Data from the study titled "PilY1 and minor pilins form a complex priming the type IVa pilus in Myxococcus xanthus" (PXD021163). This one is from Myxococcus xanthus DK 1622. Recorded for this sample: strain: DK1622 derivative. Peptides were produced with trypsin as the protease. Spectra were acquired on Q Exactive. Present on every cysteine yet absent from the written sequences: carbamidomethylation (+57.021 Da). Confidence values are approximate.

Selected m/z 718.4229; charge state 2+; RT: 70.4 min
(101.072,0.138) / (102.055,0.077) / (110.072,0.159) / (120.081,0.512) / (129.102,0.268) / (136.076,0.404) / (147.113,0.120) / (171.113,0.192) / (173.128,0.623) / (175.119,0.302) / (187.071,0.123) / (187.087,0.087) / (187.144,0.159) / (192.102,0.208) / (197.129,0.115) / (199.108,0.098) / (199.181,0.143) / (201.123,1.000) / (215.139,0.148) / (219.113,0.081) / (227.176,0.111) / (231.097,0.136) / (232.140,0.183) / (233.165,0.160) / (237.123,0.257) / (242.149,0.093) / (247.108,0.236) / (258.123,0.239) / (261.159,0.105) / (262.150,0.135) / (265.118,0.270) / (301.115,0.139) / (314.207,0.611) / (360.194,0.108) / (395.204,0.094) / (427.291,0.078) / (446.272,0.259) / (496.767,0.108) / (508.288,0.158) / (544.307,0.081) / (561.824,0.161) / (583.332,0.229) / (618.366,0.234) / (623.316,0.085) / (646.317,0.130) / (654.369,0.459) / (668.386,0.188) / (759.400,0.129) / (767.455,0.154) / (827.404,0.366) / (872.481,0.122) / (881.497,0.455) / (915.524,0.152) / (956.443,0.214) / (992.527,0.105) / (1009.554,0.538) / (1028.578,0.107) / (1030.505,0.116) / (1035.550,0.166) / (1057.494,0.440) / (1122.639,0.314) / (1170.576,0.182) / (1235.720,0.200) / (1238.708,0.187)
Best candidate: TVLLQNIAHAISR [almost certain, 99%]
Mods: none
Formula: C63H110N20O18
Explained intensity: 47%
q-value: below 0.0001
Organism: Myxococcus xanthus
Neutral mass: 1434.831 Da
Order taken from the database: T1-V2, A10-I11
Assigned peaks:
  175.12 y1+ +R
  262.15 y2+ +S
  446.27 y4+ +AI
  583.33 y5+ +H
  654.37 y6+ +A
  767.46 y7+ +I
  881.50 y8+ +N
  1009.55 y9+ +Q
  1122.64 y10+ +L
  561.82 y10++
  1235.72 y11+ +L
  618.37 y11++
  201.12 b2+ +TV
  314.21 b3+ +L
  427.29 b4+ +L
  992.53 y9-NH3+
  496.77 y9-NH3++
  173.13 a2+
  199.18 internal LL-CO
  227.18 internal LL
  242.15 internal LQ
  101.07 Q immonium
  110.07 H immonium
Probably mixed in: YTITEGFDIYGR/2 at m/z 717.85, with y2+ 232.14, b2+ 265.12, y3+ 395.20, y4+ 508.29, y5+ 623.32, y7+ 827.40, y8+ 956.44, y9+ 1057.49, y10+ 1170.58